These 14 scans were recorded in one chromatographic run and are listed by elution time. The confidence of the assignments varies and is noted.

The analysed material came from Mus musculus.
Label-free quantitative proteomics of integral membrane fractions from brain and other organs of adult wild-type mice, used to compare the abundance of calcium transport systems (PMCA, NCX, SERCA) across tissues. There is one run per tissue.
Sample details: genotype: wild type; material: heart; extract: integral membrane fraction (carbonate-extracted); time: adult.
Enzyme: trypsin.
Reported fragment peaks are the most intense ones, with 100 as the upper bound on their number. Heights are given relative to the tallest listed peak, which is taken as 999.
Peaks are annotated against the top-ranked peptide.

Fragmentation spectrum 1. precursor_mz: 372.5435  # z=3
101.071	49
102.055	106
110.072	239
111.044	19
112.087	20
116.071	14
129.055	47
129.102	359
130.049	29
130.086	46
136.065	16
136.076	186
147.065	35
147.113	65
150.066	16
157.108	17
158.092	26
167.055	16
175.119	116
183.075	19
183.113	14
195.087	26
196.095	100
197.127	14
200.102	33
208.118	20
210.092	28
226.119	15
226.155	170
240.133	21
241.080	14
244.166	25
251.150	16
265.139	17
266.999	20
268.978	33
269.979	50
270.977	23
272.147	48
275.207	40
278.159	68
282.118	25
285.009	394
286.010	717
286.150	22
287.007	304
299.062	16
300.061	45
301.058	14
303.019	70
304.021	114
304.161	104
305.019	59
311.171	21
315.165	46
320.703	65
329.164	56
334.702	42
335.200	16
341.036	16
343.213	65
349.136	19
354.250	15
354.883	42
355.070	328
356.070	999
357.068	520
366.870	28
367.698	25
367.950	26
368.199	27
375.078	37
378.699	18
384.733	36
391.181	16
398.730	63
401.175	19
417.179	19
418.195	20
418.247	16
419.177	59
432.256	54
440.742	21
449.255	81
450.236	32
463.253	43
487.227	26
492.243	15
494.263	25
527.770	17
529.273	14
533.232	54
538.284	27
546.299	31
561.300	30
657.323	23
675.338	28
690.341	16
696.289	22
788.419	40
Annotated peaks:
175.119	y1 +R
418.247	y3 +S(fo)K
546.299	y4 +Q
675.338	y5 +E
788.419	y6 +L
494.263	y8 2+ +AQ
157.108	y1-H2O
158.092	y1-NH3
529.273	y4-NH3
265.139	y4-NH3 2+
657.323	y5-H2O
329.164	y5-H2O 2+
450.236	y7-NH3 2+
183.113	b2-NH3
311.171	b3-NH3
366.870	prec-NH3 3+
101.071	immonium Q
102.055	immonium E
112.087	immonium R-NH3
Best candidate: KAQLEQS(fo)KR
Probability: 0.35

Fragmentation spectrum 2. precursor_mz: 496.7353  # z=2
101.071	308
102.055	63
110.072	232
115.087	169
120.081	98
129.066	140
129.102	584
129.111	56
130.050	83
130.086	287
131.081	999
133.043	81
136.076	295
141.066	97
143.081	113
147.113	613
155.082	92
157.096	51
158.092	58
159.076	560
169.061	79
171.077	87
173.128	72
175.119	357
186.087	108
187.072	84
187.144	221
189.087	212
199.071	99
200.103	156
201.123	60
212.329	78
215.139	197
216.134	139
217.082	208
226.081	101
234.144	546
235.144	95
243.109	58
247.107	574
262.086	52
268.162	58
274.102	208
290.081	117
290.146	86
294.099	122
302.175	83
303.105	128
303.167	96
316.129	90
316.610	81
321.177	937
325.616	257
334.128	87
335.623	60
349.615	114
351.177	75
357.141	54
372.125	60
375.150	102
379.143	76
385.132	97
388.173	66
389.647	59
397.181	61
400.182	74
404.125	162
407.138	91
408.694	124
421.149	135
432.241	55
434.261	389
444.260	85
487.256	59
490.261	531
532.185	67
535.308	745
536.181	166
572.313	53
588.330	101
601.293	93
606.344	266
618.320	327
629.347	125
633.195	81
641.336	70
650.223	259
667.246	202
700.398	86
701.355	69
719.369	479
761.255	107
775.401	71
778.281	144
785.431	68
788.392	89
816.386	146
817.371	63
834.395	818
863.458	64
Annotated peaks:
175.119	y1 +R
290.146	y2 +S(fo)
490.261	y4 +SI
618.320	y5 +Q
719.369	y6 +T
834.395	y7 +D
159.076	b2 +SA
274.102	b3 +D
375.150	b4 +T
158.092	y1-NH3
601.293	y5-NH3
701.355	y6-H2O
816.386	y7-H2O
817.371	y7-NH3
408.694	y7-H2O 2+
141.066	b2-H2O
357.141	b4-H2O
131.081	a2
101.071	immonium Q
Best candidate: SADTQSIS(fo)R
Probability: 0.80
Next best: SADTQS(fo)ISR (0.10)
Localization is not certain.
From protein: Glycerol-3-phosphate dehydrogenase, mitochondrial (Gpd2, Q64521)

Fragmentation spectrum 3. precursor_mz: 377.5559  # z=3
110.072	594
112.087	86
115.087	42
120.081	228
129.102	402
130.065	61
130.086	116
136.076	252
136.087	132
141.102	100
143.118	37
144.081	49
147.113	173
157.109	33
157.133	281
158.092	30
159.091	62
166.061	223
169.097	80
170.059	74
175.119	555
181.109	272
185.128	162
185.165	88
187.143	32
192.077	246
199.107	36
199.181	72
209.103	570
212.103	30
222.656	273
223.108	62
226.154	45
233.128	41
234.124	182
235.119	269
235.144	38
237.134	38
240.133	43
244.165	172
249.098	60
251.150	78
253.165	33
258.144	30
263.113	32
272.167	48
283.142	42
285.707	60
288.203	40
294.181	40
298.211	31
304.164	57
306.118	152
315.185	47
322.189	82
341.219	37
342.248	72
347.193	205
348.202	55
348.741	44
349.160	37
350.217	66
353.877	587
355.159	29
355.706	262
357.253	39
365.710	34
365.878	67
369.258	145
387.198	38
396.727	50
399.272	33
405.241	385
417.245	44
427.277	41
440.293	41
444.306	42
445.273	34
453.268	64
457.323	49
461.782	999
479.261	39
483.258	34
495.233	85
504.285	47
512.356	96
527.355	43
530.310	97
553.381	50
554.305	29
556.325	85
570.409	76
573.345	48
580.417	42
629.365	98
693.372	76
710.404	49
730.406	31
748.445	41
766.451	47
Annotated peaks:
175.119	y1 +R
444.306	y3 +LR
222.656	y3 2+
573.345	y4 +E
710.404	y5 +H
355.706	y5 2+
405.241	y6 2+ +V
461.782	y7 2+ +L
530.310	y8 2+ +H
353.877	y8 3+
209.103	b2 +AH
322.189	b3 +L
157.109	y1-H2O
158.092	y1-NH3
427.277	y3-NH3
556.325	y4-NH3
693.372	y5-NH3
347.193	y5-NH3 2+
396.727	y6-NH3 2+
453.268	y7-NH3 2+
181.109	a2
237.134	int. VH
251.150	int. HL
350.217	int. HLV
479.261	int. LVHE
110.072	immonium H
112.087	immonium R-NH3
Best candidate: AHLVHELRR
Probability: 0.99
Calculated monoisotopic mass: 1129.6469 Da
Cleavages seen: 7 of 8
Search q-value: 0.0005
From protein: 3-ketoacyl-CoA thiolase, mitochondrial (Acaa2, Q8BWT1)
Cleavage: one end was not made by the enzyme

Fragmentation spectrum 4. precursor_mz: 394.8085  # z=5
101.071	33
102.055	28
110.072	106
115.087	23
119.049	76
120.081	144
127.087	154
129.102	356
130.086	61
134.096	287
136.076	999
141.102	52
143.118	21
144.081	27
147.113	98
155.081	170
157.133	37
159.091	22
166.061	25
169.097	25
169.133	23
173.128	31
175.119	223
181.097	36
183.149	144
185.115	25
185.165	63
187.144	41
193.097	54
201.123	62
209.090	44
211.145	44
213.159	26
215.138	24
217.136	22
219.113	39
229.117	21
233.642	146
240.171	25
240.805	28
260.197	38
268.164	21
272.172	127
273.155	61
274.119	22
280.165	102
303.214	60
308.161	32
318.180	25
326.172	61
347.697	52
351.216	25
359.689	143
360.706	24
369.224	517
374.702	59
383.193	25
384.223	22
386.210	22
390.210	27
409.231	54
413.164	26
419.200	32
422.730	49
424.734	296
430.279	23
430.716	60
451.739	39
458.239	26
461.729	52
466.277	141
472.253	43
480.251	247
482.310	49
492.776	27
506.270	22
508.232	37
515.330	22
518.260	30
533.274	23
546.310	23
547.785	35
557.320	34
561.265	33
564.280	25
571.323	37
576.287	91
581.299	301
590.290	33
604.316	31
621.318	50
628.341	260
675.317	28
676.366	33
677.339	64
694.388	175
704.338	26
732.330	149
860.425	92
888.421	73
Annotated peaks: no assignments
Best candidate: no confident match

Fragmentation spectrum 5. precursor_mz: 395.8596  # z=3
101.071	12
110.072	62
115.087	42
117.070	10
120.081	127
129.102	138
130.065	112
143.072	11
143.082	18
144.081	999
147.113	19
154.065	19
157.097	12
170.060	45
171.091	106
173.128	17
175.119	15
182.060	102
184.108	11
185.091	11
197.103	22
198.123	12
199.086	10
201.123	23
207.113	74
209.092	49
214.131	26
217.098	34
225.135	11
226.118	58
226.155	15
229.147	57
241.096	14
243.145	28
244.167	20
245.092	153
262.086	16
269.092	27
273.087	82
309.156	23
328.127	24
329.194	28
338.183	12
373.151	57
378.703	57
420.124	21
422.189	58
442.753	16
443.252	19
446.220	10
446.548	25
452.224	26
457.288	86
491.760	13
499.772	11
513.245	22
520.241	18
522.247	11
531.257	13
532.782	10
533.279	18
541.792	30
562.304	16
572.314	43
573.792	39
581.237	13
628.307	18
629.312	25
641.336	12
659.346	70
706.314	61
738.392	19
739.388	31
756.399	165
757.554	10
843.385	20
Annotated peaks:
175.119	y1 +R
520.241	y4 +TS(fo)E
706.314	y5 +W
843.385	y6 +H
422.189	y6 2+
522.247	y8 2+ +SL
143.082	b2 +AA
513.245	y8-H2O 2+
115.087	a2
110.072	immonium H
Best candidate: AASLHWTS(fo)ER
Probability: 0.25
Next best: AASLHWT(fo)SER (0.15)
Localization is not certain.

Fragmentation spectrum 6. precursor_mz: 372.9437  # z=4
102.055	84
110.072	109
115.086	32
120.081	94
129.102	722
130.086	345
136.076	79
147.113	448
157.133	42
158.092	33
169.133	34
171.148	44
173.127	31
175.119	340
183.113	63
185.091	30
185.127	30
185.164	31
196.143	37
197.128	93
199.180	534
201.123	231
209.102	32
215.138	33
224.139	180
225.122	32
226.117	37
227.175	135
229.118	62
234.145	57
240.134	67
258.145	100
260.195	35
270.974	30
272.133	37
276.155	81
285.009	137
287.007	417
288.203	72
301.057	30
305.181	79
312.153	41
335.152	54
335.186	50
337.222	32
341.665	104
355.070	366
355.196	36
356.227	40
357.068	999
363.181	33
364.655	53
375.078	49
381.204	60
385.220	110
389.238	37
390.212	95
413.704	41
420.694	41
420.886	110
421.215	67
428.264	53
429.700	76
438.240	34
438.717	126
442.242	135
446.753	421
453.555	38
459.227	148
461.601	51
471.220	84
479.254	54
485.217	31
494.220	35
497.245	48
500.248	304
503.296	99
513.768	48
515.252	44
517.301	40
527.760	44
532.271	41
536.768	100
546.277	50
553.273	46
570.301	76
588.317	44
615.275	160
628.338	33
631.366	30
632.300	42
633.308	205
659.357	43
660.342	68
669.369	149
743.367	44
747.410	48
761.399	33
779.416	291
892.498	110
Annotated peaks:
147.113	y1 +K
276.155	y2 +E
389.238	y3 +I
633.308	y5 +DT(fo)
761.399	y6 +K
381.204	y6 2+
438.717	y7 2+ +D
420.886	y10 3+ +LRD
459.227	y11 3+ +D
229.118	b2 +LD
129.102	y1-H2O
130.086	y1-NH3
258.145	y2-H2O
201.123	a2
102.055	immonium E
Best candidate: LDLRDDKDT(fo)IEK
Probability: 0.85
Calculated monoisotopic mass: 1487.7468 Da
Cleavages seen: 8 of 11
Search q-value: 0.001

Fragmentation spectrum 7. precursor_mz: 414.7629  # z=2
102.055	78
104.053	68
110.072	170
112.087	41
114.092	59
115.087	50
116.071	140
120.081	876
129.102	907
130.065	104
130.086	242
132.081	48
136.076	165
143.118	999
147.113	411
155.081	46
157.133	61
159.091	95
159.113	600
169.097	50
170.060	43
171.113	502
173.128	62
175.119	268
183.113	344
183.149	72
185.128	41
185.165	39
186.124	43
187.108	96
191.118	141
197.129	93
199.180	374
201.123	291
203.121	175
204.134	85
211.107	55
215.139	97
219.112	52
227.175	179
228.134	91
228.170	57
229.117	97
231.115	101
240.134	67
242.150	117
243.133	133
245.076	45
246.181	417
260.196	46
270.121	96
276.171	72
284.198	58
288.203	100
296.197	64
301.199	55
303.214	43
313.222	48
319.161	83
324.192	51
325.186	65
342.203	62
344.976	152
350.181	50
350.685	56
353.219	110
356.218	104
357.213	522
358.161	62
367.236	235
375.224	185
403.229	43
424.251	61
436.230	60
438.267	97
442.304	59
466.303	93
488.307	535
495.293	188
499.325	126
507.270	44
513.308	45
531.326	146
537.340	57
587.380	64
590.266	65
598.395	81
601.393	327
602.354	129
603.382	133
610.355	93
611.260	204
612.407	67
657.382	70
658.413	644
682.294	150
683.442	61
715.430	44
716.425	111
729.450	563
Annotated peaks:
147.113	y1 +K
260.196	y2 +L
375.224	y3 +D
488.307	y4 +L
601.393	y5 +L
301.199	y5 2+
658.413	y6 +G
715.430	y7 +G
171.113	b2 +LG
228.134	b3 +G
129.102	y1-H2O
130.086	y1-NH3
357.213	y3-H2O
143.118	a2
284.198	int. GLL
342.203	int. LLD
Best candidate: LGGLLDLK
Probability: 0.99
Calculated monoisotopic mass: 827.5117 Da
Cleavages seen: 7 of 7
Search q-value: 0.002
From protein: Interleukin-6 receptor subunit beta (Il6st, Q00560)
Cleavage: one end was not made by the enzyme

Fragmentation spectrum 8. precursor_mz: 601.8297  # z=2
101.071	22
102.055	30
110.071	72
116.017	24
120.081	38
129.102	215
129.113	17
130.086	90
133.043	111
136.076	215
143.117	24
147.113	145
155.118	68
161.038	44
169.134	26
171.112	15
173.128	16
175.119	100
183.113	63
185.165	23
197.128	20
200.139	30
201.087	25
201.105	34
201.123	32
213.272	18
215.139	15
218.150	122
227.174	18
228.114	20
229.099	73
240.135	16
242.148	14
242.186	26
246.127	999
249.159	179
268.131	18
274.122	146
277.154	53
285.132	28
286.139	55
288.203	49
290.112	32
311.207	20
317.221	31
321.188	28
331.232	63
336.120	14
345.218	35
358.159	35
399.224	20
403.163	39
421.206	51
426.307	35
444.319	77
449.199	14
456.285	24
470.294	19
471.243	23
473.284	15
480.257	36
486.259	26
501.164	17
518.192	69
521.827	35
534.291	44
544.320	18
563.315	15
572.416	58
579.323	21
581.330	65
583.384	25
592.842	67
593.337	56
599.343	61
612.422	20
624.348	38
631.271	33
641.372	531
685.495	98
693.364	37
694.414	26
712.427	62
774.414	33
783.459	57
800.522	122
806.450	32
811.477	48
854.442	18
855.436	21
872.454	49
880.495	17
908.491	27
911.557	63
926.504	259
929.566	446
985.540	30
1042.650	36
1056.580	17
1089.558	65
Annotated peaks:
175.119	y1 +R
473.284	y4 +GIQ
544.320	y5 +A
641.372	y6 +P
321.188	y6 2+
811.477	y8 +GL
926.504	y9 +S(fo)
1089.558	y10 +Y
277.154	b2 +LY
449.199	b4 +S(fo)G
624.348	y6-NH3
908.491	y9-H2O
249.159	a2
421.206	a4
242.148	int. AGI
268.131	int. S(fo)GL-H2O
286.139	int. S(fo)GL
336.120	int. YS(fo)G
101.071	immonium Q
129.113	immonium R
136.076	immonium Y
Best candidate: LYS(fo)GLPAGIQR
Probability: 0.90
Calculated monoisotopic mass: 1201.6455 Da
Cleavages seen: 8 of 10
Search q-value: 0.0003
From protein: Mitochondrial brown fat uncoupling protein 1 (Ucp1, P12242)

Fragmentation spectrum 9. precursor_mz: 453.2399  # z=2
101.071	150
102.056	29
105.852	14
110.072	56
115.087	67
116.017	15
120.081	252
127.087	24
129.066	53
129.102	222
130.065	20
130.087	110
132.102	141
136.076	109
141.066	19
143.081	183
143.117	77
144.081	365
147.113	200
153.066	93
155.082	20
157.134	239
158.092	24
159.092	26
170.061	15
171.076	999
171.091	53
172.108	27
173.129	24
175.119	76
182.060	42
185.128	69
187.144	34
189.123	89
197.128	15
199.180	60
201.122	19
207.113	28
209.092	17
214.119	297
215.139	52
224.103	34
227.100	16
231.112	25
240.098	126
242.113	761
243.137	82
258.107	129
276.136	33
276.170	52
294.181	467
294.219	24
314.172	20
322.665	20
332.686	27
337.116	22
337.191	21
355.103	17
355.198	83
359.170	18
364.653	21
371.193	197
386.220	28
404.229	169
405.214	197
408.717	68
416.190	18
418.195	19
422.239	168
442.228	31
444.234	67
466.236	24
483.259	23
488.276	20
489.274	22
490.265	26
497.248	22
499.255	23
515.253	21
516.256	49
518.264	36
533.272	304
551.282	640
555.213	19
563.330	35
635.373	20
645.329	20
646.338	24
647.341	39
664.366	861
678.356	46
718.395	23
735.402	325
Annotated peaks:
147.113	y1 +K
294.181	y2 +F
422.239	y3 +Q
551.282	y4 +E
664.366	y5 +L
332.686	y5 2+
735.402	y6 +A
171.076	b2 +(fo)-AA
242.113	b3 +A
355.198	b4 +L
129.102	y1-H2O
130.087	y1-NH3
276.170	y2-H2O
404.229	y3-H2O
405.214	y3-NH3
533.272	y4-H2O
647.341	y5-NH3
153.066	b2-H2O
224.103	b3-H2O
143.081	a2
214.119	a3
444.234	prec-H2O 2+
157.134	int. AL-CO
185.128	int. AL
240.098	int. EQ-H2O
258.107	int. EQ
276.136	int. QF
314.172	int. ALE
371.193	int. LEQ
442.228	int. ALEQ
518.264	int. LEQF
101.071	immonium Q
102.056	immonium E
120.081	immonium F
Best candidate: (fo)-AAALEQFK
Probability: 0.85
Calculated monoisotopic mass: 904.4654 Da
Cleavages seen: 6 of 7
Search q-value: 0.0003
From protein: NAD(P) transhydrogenase, mitochondrial (Nnt, Q61941)

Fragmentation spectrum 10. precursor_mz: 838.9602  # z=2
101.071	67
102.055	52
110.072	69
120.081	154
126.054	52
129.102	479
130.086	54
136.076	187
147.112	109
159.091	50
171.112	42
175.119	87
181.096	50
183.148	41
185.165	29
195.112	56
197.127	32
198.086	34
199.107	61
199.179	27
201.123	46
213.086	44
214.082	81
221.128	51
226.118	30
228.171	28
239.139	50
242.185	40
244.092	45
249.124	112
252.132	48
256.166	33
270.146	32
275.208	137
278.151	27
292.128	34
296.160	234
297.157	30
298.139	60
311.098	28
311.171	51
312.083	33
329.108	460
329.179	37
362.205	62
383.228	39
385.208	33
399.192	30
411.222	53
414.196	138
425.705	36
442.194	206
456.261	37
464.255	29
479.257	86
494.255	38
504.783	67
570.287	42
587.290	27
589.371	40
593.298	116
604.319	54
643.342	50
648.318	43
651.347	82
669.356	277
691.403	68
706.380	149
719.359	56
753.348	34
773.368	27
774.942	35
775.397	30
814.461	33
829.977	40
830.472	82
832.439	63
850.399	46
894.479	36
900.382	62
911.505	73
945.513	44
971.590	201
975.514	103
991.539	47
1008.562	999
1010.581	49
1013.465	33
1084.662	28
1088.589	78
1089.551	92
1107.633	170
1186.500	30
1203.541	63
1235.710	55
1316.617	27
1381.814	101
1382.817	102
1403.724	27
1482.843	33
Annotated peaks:
175.119	y1 +R
604.319	y5
814.461	y7 +PL
911.505	y8 +P
456.261	y8 2+
1008.562	y9 +P
504.783	y9 2+
1107.633	y10 +V
1235.710	y11 +K
214.082	b2 +(fo)-GQ
329.108	b3 +D
442.194	b4 +I
570.287	b5 +K
669.356	b6 +V
587.290	y5-NH3
894.479	y8-NH3
991.539	y9-NH3
311.098	b3-H2O
312.083	b3-NH3
651.347	b6-H2O
414.196	a4
101.071	immonium Q
120.081	immonium F
Best candidate: (fo)-GQDIKVPPPLPQFGR
Probability: 0.85
Calculated monoisotopic mass: 1675.9046 Da
Cleavages seen: 9 of 14
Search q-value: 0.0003
From protein: Creatine kinase S-type, mitochondrial (Ckmt2, Q6P8J7)

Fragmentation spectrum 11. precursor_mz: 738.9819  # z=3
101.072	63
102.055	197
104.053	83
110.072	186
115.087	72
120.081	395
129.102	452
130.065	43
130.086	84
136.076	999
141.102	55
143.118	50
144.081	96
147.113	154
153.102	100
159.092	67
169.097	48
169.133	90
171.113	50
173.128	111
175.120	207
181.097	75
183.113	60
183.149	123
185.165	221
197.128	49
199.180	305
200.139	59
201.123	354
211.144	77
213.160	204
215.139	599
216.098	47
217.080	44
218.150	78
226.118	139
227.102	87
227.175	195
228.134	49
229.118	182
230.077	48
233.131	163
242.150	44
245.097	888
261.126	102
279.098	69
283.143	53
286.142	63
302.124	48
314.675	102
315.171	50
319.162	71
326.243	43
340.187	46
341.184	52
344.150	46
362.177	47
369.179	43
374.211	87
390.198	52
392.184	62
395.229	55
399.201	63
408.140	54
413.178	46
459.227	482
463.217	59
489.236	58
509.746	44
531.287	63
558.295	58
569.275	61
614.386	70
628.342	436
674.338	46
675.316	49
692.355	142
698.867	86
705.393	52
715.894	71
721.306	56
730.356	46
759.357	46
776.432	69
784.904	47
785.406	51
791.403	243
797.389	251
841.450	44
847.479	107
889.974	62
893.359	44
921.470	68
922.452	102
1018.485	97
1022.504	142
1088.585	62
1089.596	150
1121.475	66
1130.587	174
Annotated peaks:
215.139	y2 +PV
362.177	y3 +M(ox)
459.227	y4 +P
558.295	y5 +V
201.123	b2 +VT
463.217	b4 +FD
721.306	b6 +EE
893.359	b8 +N(deam)G
1121.475	b10 +LD
197.128	y2-H2O
395.229	y4-CH4SO
183.113	b2-H2O
173.128	a2
286.142	int. N(deam)GL
408.140	int. DEY
102.055	immonium E
104.053	immonium M
120.081	immonium F
136.076	immonium Y
Best candidate: VTFDEEN(deam)GLDEYDEVPM(ox)PV
Probability: 0.80

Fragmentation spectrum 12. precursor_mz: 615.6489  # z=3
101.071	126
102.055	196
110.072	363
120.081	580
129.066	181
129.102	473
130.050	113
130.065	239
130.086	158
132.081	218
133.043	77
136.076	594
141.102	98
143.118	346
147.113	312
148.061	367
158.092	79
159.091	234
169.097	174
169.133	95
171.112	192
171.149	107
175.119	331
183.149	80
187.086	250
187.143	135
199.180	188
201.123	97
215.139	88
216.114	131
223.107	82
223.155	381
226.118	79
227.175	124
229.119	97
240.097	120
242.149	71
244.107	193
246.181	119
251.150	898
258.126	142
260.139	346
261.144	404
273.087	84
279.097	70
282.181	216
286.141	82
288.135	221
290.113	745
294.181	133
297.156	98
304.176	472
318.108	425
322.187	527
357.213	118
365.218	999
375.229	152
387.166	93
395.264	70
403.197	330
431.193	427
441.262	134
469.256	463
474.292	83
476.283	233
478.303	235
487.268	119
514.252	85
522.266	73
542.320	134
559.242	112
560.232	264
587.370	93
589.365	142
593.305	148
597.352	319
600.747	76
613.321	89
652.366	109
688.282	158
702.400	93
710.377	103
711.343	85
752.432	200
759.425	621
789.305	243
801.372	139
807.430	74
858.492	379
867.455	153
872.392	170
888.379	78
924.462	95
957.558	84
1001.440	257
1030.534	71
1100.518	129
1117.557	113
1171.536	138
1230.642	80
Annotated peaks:
147.113	y1 +K
246.181	y2 +V
375.229	y3 +E
474.292	y4 +V
587.370	y5 +L
702.400	y6 +D
759.425	y7 +G
858.492	y8 +V
957.558	y9 +V
789.305	b7
888.379	b8 +V
129.102	y1-H2O
130.086	y1-NH3
357.213	y3-H2O
102.055	immonium E
Best candidate: MS(fo)INAEDVVVGDLVEVK
Probability: 0.15
Next best: (fo)-MSINAEDVVVGDLVEVK (0.15)
Localization is not certain.

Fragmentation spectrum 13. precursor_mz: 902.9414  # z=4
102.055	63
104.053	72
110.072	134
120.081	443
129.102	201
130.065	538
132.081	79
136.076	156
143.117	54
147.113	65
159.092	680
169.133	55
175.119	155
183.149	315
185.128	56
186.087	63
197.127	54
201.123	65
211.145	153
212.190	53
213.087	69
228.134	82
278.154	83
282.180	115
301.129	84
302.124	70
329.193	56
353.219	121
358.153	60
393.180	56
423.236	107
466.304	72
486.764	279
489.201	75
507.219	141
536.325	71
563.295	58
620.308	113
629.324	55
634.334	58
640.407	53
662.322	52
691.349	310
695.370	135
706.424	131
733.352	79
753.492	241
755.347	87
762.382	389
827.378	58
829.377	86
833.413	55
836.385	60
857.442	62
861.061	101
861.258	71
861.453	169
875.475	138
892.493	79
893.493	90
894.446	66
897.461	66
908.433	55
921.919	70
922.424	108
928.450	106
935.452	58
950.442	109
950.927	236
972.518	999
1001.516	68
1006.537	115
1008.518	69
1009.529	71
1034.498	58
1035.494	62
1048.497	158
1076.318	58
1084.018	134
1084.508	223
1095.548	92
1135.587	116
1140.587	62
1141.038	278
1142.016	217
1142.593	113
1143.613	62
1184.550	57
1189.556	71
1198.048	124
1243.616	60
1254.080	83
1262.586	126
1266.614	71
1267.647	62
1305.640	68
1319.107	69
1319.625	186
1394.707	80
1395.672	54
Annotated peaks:
147.113	y1 +K
278.154	y2 +M
393.180	y3 +D
507.219	y4 +N
620.308	y5 +I
691.349	y6 +A
762.382	y7 +A
875.475	y8 +I
972.518	y9 +P
486.764	y9 2+
662.322	b5
1184.550	b9
755.347	b12 2+ +STH
921.919	b14 2+ +FW
950.442	b15 2+ +G
1048.497	b17 2+ +PV
1084.018	b18 2+ +A
1141.038	b19 2+ +N
1262.586	b21 2+ +WG
1319.107	b22 2+ +L
129.102	y1-H2O
857.442	y8-H2O
563.295	y11-NH3 2+
489.201	b4-NH3
1035.494	b8-H2O
1254.080	b21-NH3 2+
634.334	a5
169.133	int. PV-CO
183.149	int. LP-CO
185.128	int. IA
186.087	int. AN
197.127	int. PV
211.145	int. LP
228.134	int. IN
282.180	int. PIA
301.129	int. NW
353.219	int. PIAA
358.153	int. NWG
466.304	int. PIAAI
104.053	immonium M
110.072	immonium H
120.081	immonium F
136.076	immonium Y
159.092	immonium W
922.424	b14 2+ 13C
Best candidate: S(fo)KDFRDYLMSTHFWGPVANWGLPIAAINDMK
Probability: 0.50
Next best: (fo)-SKDFRDYLMSTHFWGPVANWGLPIAAINDMK (0.05); SK(fo)DFRDYLMSTHFWGPVANWGLPIAAINDMK (0.05)
Localization is not certain.

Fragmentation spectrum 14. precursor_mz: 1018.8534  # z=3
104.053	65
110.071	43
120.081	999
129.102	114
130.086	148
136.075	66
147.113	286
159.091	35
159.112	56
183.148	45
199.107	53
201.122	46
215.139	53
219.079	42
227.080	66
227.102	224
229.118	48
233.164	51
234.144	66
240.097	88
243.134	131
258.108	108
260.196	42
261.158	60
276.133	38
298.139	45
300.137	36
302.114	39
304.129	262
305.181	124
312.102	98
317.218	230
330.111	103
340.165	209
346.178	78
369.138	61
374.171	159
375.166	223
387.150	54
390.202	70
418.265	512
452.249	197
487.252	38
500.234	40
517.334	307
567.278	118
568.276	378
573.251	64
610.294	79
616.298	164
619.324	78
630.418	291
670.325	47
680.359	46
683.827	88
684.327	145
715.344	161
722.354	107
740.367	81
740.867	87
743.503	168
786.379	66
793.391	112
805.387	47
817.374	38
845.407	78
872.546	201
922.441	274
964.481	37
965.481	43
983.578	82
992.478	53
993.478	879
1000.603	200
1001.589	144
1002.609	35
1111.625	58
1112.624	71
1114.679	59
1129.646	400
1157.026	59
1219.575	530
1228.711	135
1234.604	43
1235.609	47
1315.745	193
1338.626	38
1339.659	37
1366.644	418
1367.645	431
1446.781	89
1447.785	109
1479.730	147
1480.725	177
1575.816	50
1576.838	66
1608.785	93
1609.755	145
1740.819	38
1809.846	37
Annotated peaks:
147.113	y1 +K
260.196	y2 +I
317.218	y3 +G
159.112	y3 2+
418.265	y4 +T
517.334	y5 +V
630.418	y6 +L
743.503	y7 +I
872.546	y8 +E
1000.603	y9 +Q
1129.646	y10 +E
1228.711	y11 +V
1315.745	y12 +S
1446.781	y13 +M
1575.816	y14 +E
304.129	b2 +(fo)-QF
375.166	b3 +A
722.354	b6 +PIH
793.391	b7 +A
922.441	b8 +E
993.478	b9 +A
1219.575	b11 +PE
610.294	b11 2+
1366.644	b12 +F
683.827	b12 2+
1479.730	b13 +I
740.367	b13 2+
129.102	y1-H2O
130.086	y1-NH3
201.122	y4-NH3 2+
983.578	y9-NH3
1111.625	y10-H2O
1112.624	y10-NH3
568.276	b5-NH3
276.133	a2
965.481	a9
199.107	int. PE-CO
215.139	int. IE-CO
219.079	int. MS
227.102	int. PE
229.118	int. VE
233.164	int. FI-CO
240.097	int. EQ-H2O
243.134	int. IE
258.108	int. EQ
261.158	int. FI
298.139	int. EAP
369.138	int. EQE-H2O
374.171	int. PEF
387.150	int. EQE
390.202	int. EFI
487.252	int. PEFI
500.234	int. EQEI
616.298	int. PEFIE
104.053	immonium M
110.071	immonium H
120.081	immonium F
684.327	b12 2+ 13C
740.867	b13 2+ 13C
1367.645	b12 13C
1447.785	y13 13C
1480.725	b13 13C
Best candidate: (fo)-QFAPIHAEAPEFIEMSVEQEILVTGIK
Probability: 0.90
Calculated monoisotopic mass: 3053.5420 Da
Cleavages seen: 22 of 26
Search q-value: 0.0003
From protein: ATP synthase F(1) complex catalytic subunit beta, mitochondrial (Atp5f1b, P56480)